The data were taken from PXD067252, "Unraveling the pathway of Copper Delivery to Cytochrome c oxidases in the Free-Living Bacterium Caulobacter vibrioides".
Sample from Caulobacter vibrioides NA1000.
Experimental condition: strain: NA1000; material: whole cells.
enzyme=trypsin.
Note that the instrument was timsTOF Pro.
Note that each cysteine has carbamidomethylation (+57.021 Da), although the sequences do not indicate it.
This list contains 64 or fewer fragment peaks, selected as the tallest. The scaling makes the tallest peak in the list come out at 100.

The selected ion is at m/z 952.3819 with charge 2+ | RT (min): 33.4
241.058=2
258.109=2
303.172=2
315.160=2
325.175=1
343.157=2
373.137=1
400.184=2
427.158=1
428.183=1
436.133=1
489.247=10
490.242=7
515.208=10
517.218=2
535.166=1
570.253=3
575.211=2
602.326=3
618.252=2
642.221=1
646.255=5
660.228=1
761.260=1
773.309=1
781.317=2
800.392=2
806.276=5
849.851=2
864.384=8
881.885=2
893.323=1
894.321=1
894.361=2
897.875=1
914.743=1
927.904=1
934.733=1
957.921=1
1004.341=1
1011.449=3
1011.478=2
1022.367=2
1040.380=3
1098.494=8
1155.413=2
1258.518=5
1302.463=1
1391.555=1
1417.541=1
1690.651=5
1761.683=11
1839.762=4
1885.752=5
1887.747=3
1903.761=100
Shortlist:
1) AAAEGDMCSFDM[+15.9949]LGEGAR (prob. 99%)
Molecular formula: C75H118N22O30S3
Monoisotopic mass: 1902.7546 Da
Error: -2.8 ppm
Organism: Caulobacter vibrioides
Assignments:
303.17	y3
489.25	y5
602.33	y6
864.38	y8
1011.45	y9
1098.49	y10
1258.52	y11
781.32	y14²⁺
1690.65	y15
1761.68	y16
343.16	b4
400.18	b5
515.21	b6
646.26	b7
806.28	b8
893.32	b9
1040.38	b10
1155.41	b11
1302.46	b12
800.39	y8-CH4SO
1022.37	b10-H2O
618.25	a7
1903.76	prec
258.11	int(AEG)
373.14	int(AEGD)
894.32	b9 isotope